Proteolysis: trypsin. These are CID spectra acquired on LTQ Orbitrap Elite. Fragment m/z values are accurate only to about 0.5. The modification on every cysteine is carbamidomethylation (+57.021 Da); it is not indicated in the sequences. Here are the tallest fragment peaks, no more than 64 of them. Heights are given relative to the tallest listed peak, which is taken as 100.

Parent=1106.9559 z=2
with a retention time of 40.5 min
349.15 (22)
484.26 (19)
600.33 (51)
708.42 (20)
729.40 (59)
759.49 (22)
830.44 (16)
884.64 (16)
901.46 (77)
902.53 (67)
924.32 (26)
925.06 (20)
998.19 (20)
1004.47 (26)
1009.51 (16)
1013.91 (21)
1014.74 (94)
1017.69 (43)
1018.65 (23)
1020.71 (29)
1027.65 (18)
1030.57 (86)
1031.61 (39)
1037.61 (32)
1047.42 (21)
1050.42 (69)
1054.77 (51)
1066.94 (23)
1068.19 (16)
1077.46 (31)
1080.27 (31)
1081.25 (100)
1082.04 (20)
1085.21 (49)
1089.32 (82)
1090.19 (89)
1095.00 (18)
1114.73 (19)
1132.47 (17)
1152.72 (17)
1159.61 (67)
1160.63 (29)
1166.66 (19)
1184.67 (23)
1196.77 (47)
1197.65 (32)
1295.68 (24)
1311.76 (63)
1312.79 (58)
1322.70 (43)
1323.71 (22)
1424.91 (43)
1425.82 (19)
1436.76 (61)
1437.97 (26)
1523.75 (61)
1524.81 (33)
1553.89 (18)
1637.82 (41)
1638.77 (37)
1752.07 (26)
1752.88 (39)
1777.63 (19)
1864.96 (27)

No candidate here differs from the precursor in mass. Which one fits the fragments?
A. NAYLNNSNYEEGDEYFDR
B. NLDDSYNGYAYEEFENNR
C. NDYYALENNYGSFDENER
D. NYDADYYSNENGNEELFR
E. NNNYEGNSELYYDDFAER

A, that is, NAYLNNSNYEEGDEYFDR. Tally of matched b and y ions: 16 for A, 2 for B, 1 for C, 1 for D and 1 for E.

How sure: near certain, 99%
What each peak is: 600.33 (y_4) | 729.40 (y_5) | 901.46 (y_7) | 1030.57 (y_8) | 1159.61 (y_9) | 1322.70 (y_10) | 1436.76 (y_11) | 1523.75 (y_12) | 1637.82 (y_13) | 1752.07 (y_14) | 1864.96 (y_15) | 1014.74 (y_16^2) | 1050.42 (y_17^2) | 349.15 (b_3) | 1054.77 (b_9) | 884.64 (y_7-NH3) | 759.49 (b_7-H2O) | 1166.66 (b_10-NH3) | 1295.68 (b_11-NH3) | 1031.61 (y_8 13C) | 1160.63 (y_9 13C) | 1323.71 (y_10 13C) | 1524.81 (y_12 13C) | 1638.77 (y_13 13C)